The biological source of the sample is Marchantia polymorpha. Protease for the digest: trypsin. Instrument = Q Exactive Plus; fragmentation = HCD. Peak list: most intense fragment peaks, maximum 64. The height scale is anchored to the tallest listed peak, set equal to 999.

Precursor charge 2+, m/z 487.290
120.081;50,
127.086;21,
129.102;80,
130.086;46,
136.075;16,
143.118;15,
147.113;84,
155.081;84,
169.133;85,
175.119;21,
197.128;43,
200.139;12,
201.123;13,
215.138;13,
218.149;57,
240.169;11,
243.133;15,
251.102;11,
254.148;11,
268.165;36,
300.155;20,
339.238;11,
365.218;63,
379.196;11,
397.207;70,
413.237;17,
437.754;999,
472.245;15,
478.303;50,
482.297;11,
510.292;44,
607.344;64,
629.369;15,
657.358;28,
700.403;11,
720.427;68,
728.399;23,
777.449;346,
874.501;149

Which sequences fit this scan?
VPGLEIFAK
Probability correct: 0.99

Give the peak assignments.
120.081 = Imm-F, 127.086 = PG-CO internal, 129.102 = y1-H2O+, 130.086 = y1-NH3+, 147.113 = y1+, 155.081 = PG internal, 169.133 = a2+, 197.128 = b2+, 200.139 = y2-H2O+, 201.123 = y2-NH3+, 215.138 = LE-CO internal, 218.149 = y2+, 243.133 = LE internal, 254.148 = b3+, 268.165 = PGL internal, 300.155 = GLE internal, 365.218 = y3+, 397.207 = PGLE internal, 413.237 = GLEI internal, 437.754 = y8++, 478.303 = y4+, 510.292 = PGLEI internal, 607.344 = y5+, 657.358 = PGLEIF internal, 720.427 = y6+, 777.449 = y7+, 874.501 = y8+

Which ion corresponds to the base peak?
The peak at m/z 437.754 is assigned to y8++, which represents the last 8 residues (PGLEIFAK), charge 2+.

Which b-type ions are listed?
b2 and b3.

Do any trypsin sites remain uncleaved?
No site was missed.